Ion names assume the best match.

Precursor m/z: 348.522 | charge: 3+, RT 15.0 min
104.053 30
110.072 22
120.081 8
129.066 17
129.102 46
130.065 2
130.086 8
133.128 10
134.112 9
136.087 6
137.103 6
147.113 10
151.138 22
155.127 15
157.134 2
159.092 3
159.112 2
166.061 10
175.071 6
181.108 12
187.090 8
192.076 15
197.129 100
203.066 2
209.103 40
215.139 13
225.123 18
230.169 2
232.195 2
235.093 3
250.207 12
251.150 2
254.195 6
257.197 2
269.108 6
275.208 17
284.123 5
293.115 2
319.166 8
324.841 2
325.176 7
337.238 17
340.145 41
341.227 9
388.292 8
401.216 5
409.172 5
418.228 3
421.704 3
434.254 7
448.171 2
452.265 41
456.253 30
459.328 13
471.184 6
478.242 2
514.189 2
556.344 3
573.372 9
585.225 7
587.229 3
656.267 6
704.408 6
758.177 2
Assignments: 147.113 y(1) +K; 275.208 y(2) +K; 388.292 y(3) +I; 459.328 y(4) +A; 230.169 y(4)²⁺; 573.372 y(5) +N; 704.408 y(6) +M; 418.228 y(7)²⁺ +M; 324.841 y(8)³⁺ +H; 209.103 b(2) +AH; 340.145 b(3) +M; 471.184 b(4) +M; 585.225 b(5) +N; 293.115 b(5)²⁺; 656.267 b(6) +A; 129.102 y(1)-H2O; 130.086 y(1)-NH3; 257.197 y(2)-H2O; 556.344 y(5)-NH3; 478.242 y(8)-NH3²⁺; 181.108 a(2); 448.171 internal-MMNA; 514.189 internal-HMMN; 104.053 imm. M; 110.072 imm. H
Assignment: AHMMNAIKK
Estimated confidence: 99%
Calculated mass: 1042.5416 Da
Matched intensity: 40%
Species: Homo sapiens
Measured neutral mass: 1042.544 Da
Order not shown by the fragments: none

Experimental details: The sample material stems from Homo sapiens. Recorded for this sample: extract: whole proteome; method: triplex SILAC (light/medium/heavy), basic reversed-phase fractionation, Q Exactive; silac mix: light DMSO, medium lenalidomide 1 uM, heavy lenalidomide 10 uM; fraction: 01. The enzyme used for digestion was trypsin. Fragmentation technique: HCD.